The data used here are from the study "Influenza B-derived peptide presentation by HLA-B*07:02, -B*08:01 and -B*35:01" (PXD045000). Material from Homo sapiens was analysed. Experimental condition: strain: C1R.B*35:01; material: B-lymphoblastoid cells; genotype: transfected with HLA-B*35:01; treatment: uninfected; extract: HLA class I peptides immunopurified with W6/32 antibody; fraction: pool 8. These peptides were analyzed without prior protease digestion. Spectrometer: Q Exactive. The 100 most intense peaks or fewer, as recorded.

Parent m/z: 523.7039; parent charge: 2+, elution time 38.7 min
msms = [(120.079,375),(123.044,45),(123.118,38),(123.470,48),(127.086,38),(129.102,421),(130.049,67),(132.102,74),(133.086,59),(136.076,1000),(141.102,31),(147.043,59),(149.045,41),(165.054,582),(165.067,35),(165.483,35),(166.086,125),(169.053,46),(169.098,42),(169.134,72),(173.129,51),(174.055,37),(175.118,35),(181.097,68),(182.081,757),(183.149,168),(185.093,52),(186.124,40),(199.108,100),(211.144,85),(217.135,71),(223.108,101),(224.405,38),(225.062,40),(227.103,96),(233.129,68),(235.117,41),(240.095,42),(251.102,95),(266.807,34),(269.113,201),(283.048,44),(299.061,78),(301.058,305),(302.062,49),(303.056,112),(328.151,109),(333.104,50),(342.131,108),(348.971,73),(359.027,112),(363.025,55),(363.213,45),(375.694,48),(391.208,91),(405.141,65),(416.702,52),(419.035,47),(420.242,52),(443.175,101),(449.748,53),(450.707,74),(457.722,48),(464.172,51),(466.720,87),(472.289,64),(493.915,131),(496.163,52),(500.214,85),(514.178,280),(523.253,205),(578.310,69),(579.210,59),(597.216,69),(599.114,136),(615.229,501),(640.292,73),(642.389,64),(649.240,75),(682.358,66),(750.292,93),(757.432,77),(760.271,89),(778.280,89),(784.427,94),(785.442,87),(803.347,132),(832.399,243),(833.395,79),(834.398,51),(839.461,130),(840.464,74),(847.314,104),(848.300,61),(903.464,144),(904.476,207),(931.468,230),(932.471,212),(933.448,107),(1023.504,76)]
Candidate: TPEDGDYSY, probability 99%
Mods: none | Elemental formula: C45H59N9O20 | Calculated monoisotopic mass: 1045.3876 Da | Matched intensity: 33% | Cleavages seen: 6 of 8 | Species: Homo sapiens | Observed mass: 1045.393 Da | Order not fixed by the main ion series: T1-P2, G5-D6
Assignments: 182.081 y1, 269.113 y2, 848.300 y7, 199.108 b2, 328.151 b3, 443.175 b4, 615.229 b6, 778.280 b7, 251.102 y2-H2O, 181.097 b2-H2O, 597.216 b6-H2O, 760.271 b7-H2O, 847.314 b8-H2O, 750.292 a7, 342.131 int(PED), 514.178 int(PEDGD), 136.076 Imm-Y